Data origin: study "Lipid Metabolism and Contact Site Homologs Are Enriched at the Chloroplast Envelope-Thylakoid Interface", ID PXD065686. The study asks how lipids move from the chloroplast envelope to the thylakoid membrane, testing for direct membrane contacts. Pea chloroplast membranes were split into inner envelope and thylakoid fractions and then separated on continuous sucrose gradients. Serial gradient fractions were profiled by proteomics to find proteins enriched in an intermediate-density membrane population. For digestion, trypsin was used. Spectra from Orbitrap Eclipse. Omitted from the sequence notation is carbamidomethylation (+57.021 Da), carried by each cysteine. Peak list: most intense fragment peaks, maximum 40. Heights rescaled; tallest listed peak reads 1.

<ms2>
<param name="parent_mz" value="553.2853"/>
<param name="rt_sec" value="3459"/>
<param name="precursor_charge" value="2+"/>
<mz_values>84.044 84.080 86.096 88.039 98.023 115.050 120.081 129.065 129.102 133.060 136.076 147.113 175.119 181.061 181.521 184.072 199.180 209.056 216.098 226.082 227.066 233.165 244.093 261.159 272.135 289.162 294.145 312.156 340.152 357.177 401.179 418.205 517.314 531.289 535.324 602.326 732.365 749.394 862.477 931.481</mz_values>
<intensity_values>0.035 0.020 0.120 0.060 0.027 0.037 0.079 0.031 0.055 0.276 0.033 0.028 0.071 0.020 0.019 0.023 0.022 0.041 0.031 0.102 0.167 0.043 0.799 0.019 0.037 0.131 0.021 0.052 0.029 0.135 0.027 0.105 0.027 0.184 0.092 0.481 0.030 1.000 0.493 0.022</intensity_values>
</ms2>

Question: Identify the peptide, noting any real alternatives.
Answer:
* DQIFAIENR - 99%

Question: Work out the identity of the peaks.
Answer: 749.394 [y6], 244.093 [b2], 862.477 [y7], 602.326 [y5], 531.289 [y4], 227.066 [b2-NH3], 357.177 [b3], 289.162 [y2], 86.096 [L/I immonium], 418.205 [y3], 226.082 [b2-H2O], 120.081 [F immonium], 175.119 [y1], 88.039 [a1], 233.165 [int IF-CO], 272.135 [y2-NH3], 84.044 [E-H2O immonium], 216.098 [a2], 732.365 [y6-NH3], 340.152 [b3-NH3], 401.179 [y3-NH3], 261.159 [int IF]

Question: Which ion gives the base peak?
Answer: Ion y6 is the peak at m/z 749.394: the last 6 residues (FAIENR), charge 1+.

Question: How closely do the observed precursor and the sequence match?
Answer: A theoretical m/z of 553.2855 puts the error at -0.3 ppm.